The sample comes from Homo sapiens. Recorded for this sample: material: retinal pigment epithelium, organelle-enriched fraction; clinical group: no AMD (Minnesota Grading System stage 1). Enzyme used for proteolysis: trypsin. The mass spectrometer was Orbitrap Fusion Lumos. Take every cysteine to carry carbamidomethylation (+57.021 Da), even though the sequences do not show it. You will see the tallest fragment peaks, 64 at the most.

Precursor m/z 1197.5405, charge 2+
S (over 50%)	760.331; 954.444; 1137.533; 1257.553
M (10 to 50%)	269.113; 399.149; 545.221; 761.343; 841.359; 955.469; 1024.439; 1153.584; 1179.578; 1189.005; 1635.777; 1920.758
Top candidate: LQNGDLDHMIPQHCSSELDGK
Conf.: 60%
Alternative assignments: none found
Ions assigned: [(1024.44, "b9"), (1137.53, "b10"), (1257.55, "y11")]